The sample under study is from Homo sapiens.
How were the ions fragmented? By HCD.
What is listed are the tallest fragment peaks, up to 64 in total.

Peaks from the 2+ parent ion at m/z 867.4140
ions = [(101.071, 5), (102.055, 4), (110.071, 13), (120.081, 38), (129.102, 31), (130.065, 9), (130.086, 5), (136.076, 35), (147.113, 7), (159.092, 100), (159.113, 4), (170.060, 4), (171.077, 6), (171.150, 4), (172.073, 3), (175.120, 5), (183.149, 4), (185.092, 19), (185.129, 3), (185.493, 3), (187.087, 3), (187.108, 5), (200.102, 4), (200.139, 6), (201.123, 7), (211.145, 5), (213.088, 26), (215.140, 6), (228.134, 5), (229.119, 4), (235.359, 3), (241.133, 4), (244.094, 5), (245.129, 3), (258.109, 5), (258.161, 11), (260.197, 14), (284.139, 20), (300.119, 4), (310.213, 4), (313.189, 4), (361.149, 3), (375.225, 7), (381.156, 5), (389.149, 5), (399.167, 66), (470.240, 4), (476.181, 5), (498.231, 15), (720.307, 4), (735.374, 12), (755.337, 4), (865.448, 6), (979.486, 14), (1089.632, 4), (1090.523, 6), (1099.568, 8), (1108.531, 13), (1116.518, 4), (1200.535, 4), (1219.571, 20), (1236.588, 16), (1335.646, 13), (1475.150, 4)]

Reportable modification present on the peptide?
Yes. Modification list: carbamidomethylation on C10.

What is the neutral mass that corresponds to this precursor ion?
A neutral mass of 1732.813 Da follows from (m/z − 1.00728) × 2.

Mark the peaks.
147.113: y1
260.197: y2
375.225: y3
735.374: y6
979.486: y8
1108.531: y9
1236.588: y10
1335.646: y11
213.088: b2
399.167: b3
498.231: b4
755.337: b6
129.102: y1-H2O
130.086: y1-NH3
1090.523: y9-H2O
1219.571: y10-NH3
381.156: b3-H2O
185.092: a2
470.240: a4
200.139: VQ-CO internal
201.123: LD-CO internal
228.134: VQ internal
229.119: LD internal
258.109: QE internal
284.139: PW internal
389.149: C[+57.0215]LD internal
476.181: SC[+57.0215]LD internal
101.071: imm Q
102.055: imm E
159.092: imm W

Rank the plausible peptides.
  DPWVQELMSC[+57.0215]LDLK	99%

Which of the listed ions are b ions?
b2, b3, b4 and b6.